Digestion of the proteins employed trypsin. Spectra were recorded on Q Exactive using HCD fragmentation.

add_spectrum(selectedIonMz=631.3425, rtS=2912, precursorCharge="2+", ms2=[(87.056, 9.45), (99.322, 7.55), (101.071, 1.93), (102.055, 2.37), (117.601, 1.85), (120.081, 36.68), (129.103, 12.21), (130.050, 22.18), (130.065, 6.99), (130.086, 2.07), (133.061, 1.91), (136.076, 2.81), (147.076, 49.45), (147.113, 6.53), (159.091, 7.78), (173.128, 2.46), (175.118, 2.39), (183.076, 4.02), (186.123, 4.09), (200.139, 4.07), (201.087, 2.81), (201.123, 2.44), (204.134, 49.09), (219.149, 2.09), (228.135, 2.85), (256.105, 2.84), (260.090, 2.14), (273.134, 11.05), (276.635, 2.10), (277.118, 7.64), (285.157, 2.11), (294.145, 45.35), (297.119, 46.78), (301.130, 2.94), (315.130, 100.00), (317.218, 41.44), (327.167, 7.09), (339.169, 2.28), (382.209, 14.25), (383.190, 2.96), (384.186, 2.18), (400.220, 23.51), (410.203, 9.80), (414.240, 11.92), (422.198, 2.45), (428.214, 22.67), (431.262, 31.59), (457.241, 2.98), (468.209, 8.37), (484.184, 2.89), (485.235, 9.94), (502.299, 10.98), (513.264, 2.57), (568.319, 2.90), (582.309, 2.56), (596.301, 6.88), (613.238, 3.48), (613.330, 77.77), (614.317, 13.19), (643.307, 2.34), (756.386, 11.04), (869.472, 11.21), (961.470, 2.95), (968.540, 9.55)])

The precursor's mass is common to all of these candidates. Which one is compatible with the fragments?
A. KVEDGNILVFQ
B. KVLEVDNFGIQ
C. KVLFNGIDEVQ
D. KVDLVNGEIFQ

KVEDGNILVFQ, choice A.

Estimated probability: 99%
Fragment ions: y1 at 147.076, y2 at 294.145, imm F at 120.081, y1-17 at 130.050, b8 at 869.472, b7 at 756.386, b9 at 968.540, imm N at 87.056, y2-17 at 277.118, imm E at 102.055, b6 at 643.307, internal-GNI at 285.157, imm Q at 101.071